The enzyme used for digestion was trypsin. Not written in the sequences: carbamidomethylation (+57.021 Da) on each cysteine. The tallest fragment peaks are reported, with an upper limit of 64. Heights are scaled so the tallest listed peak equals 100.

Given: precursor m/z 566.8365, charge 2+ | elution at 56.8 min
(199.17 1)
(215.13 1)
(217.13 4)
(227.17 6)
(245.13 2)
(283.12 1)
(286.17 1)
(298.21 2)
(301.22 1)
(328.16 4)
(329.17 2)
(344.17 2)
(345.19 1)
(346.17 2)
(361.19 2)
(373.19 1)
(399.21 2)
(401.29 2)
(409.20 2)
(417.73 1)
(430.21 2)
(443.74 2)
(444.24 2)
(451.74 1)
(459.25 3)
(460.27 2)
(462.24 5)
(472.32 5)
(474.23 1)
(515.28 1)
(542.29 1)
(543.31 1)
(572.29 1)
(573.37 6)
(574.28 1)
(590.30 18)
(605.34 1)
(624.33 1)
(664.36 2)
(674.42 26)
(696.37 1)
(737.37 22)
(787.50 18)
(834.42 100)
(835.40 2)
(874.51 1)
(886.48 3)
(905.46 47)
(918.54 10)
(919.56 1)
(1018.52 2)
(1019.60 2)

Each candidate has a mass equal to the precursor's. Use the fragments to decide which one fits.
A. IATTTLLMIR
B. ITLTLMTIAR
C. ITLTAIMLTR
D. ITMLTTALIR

Choose D, ITMLTTALIR. Series b and y, matched ions: 2 for A, 2 for B, 2 for C and 7 for D.

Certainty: very high, 99%
What each peak is:
y6	674.42
y7	787.50
y8	918.54
y5	573.37
y4	472.32
int. ALI	298.21
y9	1019.60
y3	401.29
b5-H2O	542.29
int. TAL	286.17
b2	215.13